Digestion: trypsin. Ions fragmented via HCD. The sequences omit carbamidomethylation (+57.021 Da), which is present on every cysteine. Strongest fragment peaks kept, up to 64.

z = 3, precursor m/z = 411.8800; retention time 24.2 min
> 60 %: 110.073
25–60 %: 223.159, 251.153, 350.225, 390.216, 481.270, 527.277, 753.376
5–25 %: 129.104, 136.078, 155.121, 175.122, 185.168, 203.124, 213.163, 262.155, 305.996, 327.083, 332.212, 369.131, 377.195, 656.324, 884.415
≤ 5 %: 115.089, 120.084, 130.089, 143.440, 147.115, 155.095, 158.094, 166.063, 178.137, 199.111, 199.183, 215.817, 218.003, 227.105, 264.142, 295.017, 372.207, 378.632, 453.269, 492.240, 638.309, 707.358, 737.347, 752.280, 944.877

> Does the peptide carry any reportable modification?
The answer is no.

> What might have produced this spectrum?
{"HLVMPEHQSR": "firm"}

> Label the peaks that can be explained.
immonium H at 110.073 | y1-NH3 at 158.094 | y1 at 175.122 | int. LV-CO at 185.168 | int. PE-CO at 199.111 | int. LV at 213.163 | a2 at 223.159 | int. PE at 227.105 | b2 at 251.153 | y2 at 262.155 | y4²⁺ at 264.142 | b3-H2O at 332.212 | b3 at 350.225 | y3-H2O at 372.207 | y6²⁺ at 377.195 | y3 at 390.216 | a4 at 453.269 | b4 at 481.270 | y8²⁺ at 492.240 | y4 at 527.277 | y5-H2O at 638.309 | y5 at 656.324 | b6 at 707.358 | y6 at 753.376 | y7 at 884.415

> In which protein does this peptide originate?
Sterile alpha motif domain-containing protein 11 (SAMD11, Q96NU1), residues 119 to 128.

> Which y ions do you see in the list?
y1, y2, y3, y4, y5, y6, y7 and y8.

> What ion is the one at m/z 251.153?
The ion b2 gives the peak at m/z 251.153; it corresponds to the first 2 residues (HL), charge 1+.